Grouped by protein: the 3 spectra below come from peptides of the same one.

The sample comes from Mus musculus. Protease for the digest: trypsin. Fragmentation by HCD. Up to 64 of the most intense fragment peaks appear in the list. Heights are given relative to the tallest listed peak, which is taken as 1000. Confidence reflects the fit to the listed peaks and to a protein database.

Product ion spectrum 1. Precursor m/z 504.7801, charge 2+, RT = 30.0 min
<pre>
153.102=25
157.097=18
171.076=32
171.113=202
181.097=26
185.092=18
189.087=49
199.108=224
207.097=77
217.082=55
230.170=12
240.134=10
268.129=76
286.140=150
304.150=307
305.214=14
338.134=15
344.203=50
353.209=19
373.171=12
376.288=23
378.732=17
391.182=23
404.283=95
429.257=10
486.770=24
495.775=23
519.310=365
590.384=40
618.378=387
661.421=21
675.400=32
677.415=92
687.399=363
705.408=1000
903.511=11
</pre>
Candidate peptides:
1) [TMTpro]-VDVSPTS: 99%
Interpreted peaks:
mz,ion
207.097,y2
304.150,y3
391.182,y4
404.283,b1
519.310,b2
618.378,b3
705.408,b4
903.511,b6
189.087,y2-H2O
286.140,y3-H2O
373.171,y4-H2O
687.399,b4-H2O
376.288,a1
590.384,a3
677.415,a4
495.775,parent-H2O^2+
157.097,SP-CO internal
171.113,PT-CO internal
181.097,PT-H2O internal
185.092,SP internal
199.108,PT internal
305.214,tag ion

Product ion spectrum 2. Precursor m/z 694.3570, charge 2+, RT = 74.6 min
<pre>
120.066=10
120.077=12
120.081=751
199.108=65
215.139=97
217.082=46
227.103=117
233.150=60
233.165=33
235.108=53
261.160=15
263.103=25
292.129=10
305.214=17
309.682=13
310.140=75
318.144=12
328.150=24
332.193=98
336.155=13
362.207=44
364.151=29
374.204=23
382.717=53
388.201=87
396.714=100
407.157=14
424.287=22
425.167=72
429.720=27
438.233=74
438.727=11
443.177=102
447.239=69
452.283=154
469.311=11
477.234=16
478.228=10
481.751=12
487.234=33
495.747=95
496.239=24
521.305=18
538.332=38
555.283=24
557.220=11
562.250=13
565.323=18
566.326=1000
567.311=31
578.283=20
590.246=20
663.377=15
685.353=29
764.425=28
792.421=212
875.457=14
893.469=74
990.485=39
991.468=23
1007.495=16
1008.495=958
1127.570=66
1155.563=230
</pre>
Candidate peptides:
1) [TMTpro]-FNPETDFLT: 99%
Interpreted peaks:
mz,ion
120.066,y1
233.150,y2
452.283,b1
566.326,b2
663.377,b3
792.421,b4
893.469,b5
1008.495,b6
1155.563,b7
215.139,y2-H2O
362.207,y3-H2O
477.234,y4-H2O
578.283,y5-H2O
875.457,b5-H2O
990.485,b6-H2O
991.468,b6-NH3
424.287,a1
538.332,a2
764.425,a4
1127.570,a7
685.353,parent-H2O^2+
199.108,PE-CO internal
217.082,TD internal
227.103,PE internal
233.165,FL-CO internal
235.108,DF-CO internal
261.160,FL internal
263.103,DF internal
310.140,PET-H2O internal
328.150,PET internal
364.151,TDF internal
443.177,PETD internal
590.246,PETDF internal
120.081,F immonium
305.214,tag ion

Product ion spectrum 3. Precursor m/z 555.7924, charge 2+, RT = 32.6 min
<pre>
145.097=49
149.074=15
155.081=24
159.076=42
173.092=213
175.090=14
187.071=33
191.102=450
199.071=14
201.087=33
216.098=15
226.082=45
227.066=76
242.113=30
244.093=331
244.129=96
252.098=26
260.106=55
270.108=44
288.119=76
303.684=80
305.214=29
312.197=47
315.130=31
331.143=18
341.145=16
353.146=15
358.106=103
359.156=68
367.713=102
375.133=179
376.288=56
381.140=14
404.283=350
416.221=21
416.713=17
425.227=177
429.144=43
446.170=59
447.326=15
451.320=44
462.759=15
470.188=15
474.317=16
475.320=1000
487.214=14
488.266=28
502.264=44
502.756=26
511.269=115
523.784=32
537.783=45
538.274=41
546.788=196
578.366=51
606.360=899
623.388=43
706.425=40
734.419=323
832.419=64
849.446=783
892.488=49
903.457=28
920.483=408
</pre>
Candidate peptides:
1) [TMTpro]-VAMQDATA: 99%
Interpreted peaks:
mz,ion
191.102,y2
404.283,b1
475.320,b2
606.360,b3
734.419,b4
849.446,b5
920.483,b6
173.092,y2-H2O
244.129,y3-H2O
359.156,y4-H2O
487.214,y5-H2O
832.419,b5-NH3
903.457,b6-NH3
376.288,a1
447.326,a2
578.366,a3
706.425,a4
892.488,a6
546.788,parent-H2O^2+
159.076,DA-CO internal
187.071,DA internal
216.098,QD-CO internal
244.093,QD internal
260.106,MQ internal
270.108,DAT-H2O internal
288.119,DAT internal
315.130,QDA internal
331.143,AMQ internal
375.133,MQD internal
446.170,AMQD internal
305.214,tag ion

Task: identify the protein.
Aconitate hydratase, mitochondrial (Aco2, Q99KI0).

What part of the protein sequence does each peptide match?
VAMQDATA (96-103), FNPETDFLT (507-515), VDVSPTS (556-562).

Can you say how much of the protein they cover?
Sequence coverage: 24/780 residues, 3%.